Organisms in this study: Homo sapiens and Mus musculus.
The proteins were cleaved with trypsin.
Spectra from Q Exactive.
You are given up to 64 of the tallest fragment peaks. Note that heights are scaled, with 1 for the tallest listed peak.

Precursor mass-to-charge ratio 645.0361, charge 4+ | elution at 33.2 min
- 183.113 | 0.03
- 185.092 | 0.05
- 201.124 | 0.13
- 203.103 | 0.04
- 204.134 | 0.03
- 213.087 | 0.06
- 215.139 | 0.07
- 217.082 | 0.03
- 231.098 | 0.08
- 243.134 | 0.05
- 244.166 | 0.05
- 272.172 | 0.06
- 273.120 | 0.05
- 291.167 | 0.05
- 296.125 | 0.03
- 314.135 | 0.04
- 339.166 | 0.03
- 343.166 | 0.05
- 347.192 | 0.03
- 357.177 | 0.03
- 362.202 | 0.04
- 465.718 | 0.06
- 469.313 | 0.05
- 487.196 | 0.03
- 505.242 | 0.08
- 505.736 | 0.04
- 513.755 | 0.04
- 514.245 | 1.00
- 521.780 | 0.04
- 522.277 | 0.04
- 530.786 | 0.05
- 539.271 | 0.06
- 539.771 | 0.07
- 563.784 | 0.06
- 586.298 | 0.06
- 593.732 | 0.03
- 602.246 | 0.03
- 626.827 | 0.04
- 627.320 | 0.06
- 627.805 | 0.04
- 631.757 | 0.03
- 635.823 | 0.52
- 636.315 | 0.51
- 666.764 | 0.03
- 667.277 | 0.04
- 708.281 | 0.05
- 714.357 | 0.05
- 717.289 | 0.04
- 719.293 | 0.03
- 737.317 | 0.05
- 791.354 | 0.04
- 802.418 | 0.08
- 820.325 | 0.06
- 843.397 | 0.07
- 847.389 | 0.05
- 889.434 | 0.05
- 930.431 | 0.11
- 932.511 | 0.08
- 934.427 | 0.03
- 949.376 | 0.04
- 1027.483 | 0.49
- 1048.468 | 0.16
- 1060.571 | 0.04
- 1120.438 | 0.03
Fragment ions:
- y_10(2+), 514.245
- y_10, 1027.483
- internal-TV, 201.124
- y_9, 930.431
- internal-TE, 231.098
- y_10-H2O(2+), 505.242
- y_8, 843.397
- y_11(2+), 563.784
- internal-TE-H2O, 213.087
- y_9(2+), 465.718
- y_6, 586.298
- y_3, 291.167
- internal-PS, 185.092
- y_10(3+), 343.166
- b_3, 273.120
- y_7, 714.357
- y_10-NH3(2+), 505.736
- b_14-H2O(2+), 717.289
- internal-PSE, 314.135
- y_4, 362.202
- internal-TE-CO, 203.103
- b_12-H2O(2+), 602.246
- b_13-H2O(2+), 666.764
- b_11, 1120.438
- y_2, 204.134
- internal-PSE-H2O, 296.125
- internal-TV-H2O, 183.113
- internal-ES, 217.082
Ranking: {"GNTESKTDGDDTETVPSEQSHASGK": 0.90}
Calculated mass: 2576.1110 Da
Share of listed intensity explained: 51%
Bonds covered: 11 of 24
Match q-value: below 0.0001
Protein's organism: Homo sapiens
Probable co-eluting peptide: EVQTNELKAEK (2+), giving y_3 347.192, b_3 357.177, y_8 932.511, y_9 1060.571